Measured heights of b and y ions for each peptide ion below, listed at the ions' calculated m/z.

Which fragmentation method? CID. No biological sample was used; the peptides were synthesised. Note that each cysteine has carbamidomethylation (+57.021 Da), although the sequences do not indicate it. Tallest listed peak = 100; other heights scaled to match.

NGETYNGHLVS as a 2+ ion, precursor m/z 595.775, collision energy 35
543.254	100 <b10²⁺>
890.437	37 <y8>
789.389	16 <y7>
493.720	13 <b9²⁺>
301.114	11 <b3>
512.283	10 <y5>
626.326	9 <y6>
986.433	8 <b9>
402.162	6 <b4>
565.225	6 <b5>
455.261	4 <y4>
510.243	4 <y9²⁺>
538.754	3 <y10²⁺>
873.349	3 <b8>
1019.479	3 <y9>
679.268	2 <b6>
1085.501	2 <b10>
437.178	1 <b8²⁺>
445.722	1 <y8²⁺>

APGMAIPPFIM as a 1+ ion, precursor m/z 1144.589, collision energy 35
604.316	100 <y5>
995.538	32 <b10>
882.454	13 <b9>
717.400	5 <y6>
541.280	4 <b6>
507.264	3 <y4>
638.333	1 <b7>

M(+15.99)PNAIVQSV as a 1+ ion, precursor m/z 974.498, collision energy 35
642.328	100 <b6>
770.387	90 <b7>
543.260	77 <b5>
857.419	66 <b8>
430.175	18 <b4>
616.366	17 <y6>
730.409	17 <y7>
432.245	7 <y4>
333.177	4 <y3>
359.138	3 <b3>
545.329	3 <y5>
827.462	3 <y8>

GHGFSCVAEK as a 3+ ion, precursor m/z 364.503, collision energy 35
347.193	100 <y3>
373.158	62 <b7²⁺>
323.624	52 <b6²⁺>
446.261	49 <y4>
646.240	13 <b6>
473.198	12 <b9²⁺>
408.677	11 <b8²⁺>
223.634	9 <y4²⁺>
303.649	8 <y5²⁺>
517.740	8 <y9²⁺>
276.155	6 <y2>
243.608	5 <b5²⁺>
399.178	5 <b4>
147.113	4 <y1>
252.109	4 <b3>
486.210	4 <b5>
606.292	4 <y5>
174.100	2 <y3²⁺>
200.092	2 <b4²⁺>
420.700	1 <y7²⁺>
449.210	1 <y8²⁺>
745.309	1 <b7>

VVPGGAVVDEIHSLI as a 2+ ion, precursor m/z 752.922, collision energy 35
653.854	100 <y13²⁺>
687.375	12 <b14²⁺>
1306.700	3 <y13>
826.430	2 <y7>
925.499	2 <y8>
481.277	1 <b6>
580.345	1 <b7>

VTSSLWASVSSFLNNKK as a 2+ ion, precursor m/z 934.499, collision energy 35
1194.648	100 <y11>
1123.611	93 <y10>
1380.727	67 <y12>
834.441	43 <y15²⁺>
850.478	36 <y7>
1036.579	34 <y9>
690.867	20 <y12²⁺>
763.446	18 <y6>
790.925	17 <y14²⁺>
616.378	15 <y5>
747.409	15 <y13²⁺>
745.388	14 <b7>
503.294	13 <y4>
884.965	11 <y16²⁺>
674.351	10 <b6>
832.420	8 <b8>
389.251	6 <y3>
488.271	5 <b5>
1105.552	5 <b11>
1365.705	5 <b13>
1493.811	5 <y13>
937.510	4 <y8>
1018.520	3 <b10>
1252.621	3 <b12>
1667.875	3 <y15>
375.187	2 <b4>
469.259	2 <y8²⁺>
861.446	2 <b16²⁺>
1479.748	2 <b14>
1593.791	2 <b15>
1721.886	2 <b16>
597.828	1 <y11²⁺>
1580.843	1 <y14>

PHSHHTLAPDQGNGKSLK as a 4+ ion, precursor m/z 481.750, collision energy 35
557.796	100 <y11²⁺>
416.238	65 <y8²⁺>
441.222	46 <b8²⁺>
407.863	42 <b11³⁺>
522.278	38 <y10²⁺>
464.885	35 <b13³⁺>
475.324	35 <y4>
563.960	35 <y16³⁺>
235.119	31 <b2>
547.262	31 <b10²⁺>
614.338	31 <y12²⁺>
609.647	23 <y17³⁺>
349.162	19 <b6²⁺>
703.410	19 <y7>
352.208	15 <y7²⁺>
405.704	15 <b7²⁺>
459.210	15 <b4>
593.296	15 <b17³⁺>
298.638	12 <b5²⁺>
443.577	12 <y13³⁺>
532.345	12 <y5>
664.862	12 <y13²⁺>
323.698	8 <y6²⁺>
348.521	8 <y10³⁺>
365.177	8 <b10³⁺>
409.895	8 <y12³⁺>
426.871	8 <b12³⁺>
489.749	8 <b9²⁺>
555.601	8 <b16³⁺>
596.269	8 <b5>
611.292	8 <b11²⁺>
646.388	8 <y6>
733.392	8 <y14²⁺>
147.113	4 <y1>
347.229	4 <y3>
534.950	4 <y15³⁺>
725.335	4 <b14²⁺>

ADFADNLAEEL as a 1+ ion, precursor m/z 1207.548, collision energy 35
1076.453	100 <b10>
947.411	47 <b9>
747.331	25 <b7>
818.368	23 <b8>
688.351	4 <y6>
1021.484	4 <y9>
803.378	3 <y7>
874.415	3 <y8>
520.204	2 <b5>
634.247	2 <b6>
574.308	1 <y5>